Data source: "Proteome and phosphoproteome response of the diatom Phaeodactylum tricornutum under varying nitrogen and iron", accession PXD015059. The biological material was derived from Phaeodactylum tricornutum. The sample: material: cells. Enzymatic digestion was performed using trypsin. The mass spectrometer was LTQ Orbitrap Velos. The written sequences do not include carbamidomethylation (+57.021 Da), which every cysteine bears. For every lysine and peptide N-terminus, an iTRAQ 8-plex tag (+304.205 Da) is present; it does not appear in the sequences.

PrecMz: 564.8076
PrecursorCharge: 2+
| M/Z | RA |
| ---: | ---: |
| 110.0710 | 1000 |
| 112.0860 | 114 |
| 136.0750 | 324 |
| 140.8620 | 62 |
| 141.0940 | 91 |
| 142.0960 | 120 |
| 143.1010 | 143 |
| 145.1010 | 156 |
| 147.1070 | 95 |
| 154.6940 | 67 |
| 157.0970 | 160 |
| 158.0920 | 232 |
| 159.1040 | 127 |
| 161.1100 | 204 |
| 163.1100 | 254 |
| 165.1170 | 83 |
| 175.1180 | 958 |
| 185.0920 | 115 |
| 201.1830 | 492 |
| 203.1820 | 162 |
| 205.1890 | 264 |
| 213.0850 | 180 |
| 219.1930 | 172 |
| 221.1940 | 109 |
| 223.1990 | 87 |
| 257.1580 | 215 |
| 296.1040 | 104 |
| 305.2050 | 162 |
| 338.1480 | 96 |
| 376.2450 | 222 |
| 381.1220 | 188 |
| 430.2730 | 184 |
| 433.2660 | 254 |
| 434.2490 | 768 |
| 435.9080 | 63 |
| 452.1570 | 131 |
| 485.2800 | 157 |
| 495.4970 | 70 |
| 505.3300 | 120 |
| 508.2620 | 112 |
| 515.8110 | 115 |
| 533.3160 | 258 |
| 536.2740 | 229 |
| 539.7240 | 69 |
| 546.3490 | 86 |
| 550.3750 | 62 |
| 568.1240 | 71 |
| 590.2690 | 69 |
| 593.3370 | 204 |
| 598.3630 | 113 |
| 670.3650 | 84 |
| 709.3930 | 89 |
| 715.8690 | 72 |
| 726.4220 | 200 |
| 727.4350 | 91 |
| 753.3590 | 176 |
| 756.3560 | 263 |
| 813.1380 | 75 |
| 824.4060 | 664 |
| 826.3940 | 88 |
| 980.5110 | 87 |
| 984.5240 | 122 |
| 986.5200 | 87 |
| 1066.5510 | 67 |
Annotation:
  175.1180 y1+ +R
  430.2730 y4+ +GVV
  593.3370 y5+ +Y
  753.3590 y6+ +C
  376.2450 b1+ +A
  536.2740 b2+ +C
  756.3560 b4+ +YG
  158.0920 y1-NH3+
  257.1580 y2-NH3+
  112.0860 R-NH3 immonium
  136.0750 Y immonium
First choice: ACYGVVR
Certainty: 98%
Alternatives: none found
Modified residues: only the fixed ones | Molecular formula: C42[13C]7H81N14[15N]O13S | Theoretical neutral mass: 1127.6064 Da | Mass error: -5.1 ppm | Share of listed intensity explained: 26% | Bond coverage: 5 of 6 | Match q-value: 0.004